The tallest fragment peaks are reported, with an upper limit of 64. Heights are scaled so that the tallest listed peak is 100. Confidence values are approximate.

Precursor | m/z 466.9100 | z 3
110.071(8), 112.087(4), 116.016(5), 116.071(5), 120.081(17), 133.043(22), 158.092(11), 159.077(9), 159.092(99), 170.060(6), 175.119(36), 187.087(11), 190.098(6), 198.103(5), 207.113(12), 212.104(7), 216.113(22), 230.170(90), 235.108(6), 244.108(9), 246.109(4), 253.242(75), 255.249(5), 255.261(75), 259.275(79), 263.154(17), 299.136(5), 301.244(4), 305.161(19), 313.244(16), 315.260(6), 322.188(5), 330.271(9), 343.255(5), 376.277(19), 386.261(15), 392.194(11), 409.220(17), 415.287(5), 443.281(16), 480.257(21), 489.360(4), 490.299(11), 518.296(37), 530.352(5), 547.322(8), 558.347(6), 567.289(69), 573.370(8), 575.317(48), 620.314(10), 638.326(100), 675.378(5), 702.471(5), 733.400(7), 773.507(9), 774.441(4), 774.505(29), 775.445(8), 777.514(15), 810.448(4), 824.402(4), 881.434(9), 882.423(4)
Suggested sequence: C(cam)K(tmt)GWASASFR (confidence 99%)
Modifications: carbamidomethylation on C1 and a TMT 6/10/11-plex tag on K2; Chemical formula: C59[13C]4H96N17[15N]O16S; Precursor mass error: +0.3 ppm; Bonds covered: 8 of 9; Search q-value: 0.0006; Order not fixed by the main ion series: C1-K2
Annotation: 638.33 = y6; 159.09 = imm. W; 230.17 = cleaved tag; 567.29 = y5; 575.32 = b3; 518.30 = b2; 175.12 = y1; 216.11 = int GW-28; 133.04 = a1; 480.26 = y4; 305.16 = y2-17; 409.22 = y3; 120.08 = imm. F; 207.11 = int SF-28; 158.09 = y1-17; 392.19 = y3-17; 490.30 = a2; 620.31 = y6-18; 159.08 = int AS; 881.43 = y8; 244.11 = int GW; 547.32 = a3; 235.11 = int SF; 322.19 = y2; 415.29 = int K(tmt)G; 824.40 = y7; 246.11 = int SAS; 112.09 = imm. R-17

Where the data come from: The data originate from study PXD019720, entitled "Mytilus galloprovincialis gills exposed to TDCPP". Organism(s): Mytilus galloprovincialis. Sample conditions: run type: fraction series; material: gills; mixed conditions: control, solvent control (acetone) and TDCPP 10 µg/L at 7 and 28 days; extract: high pH reversed-phase peptide fraction; fraction: fraction 6. Digested with trypsin. Measurements were performed with LTQ Orbitrap Elite as the instrument.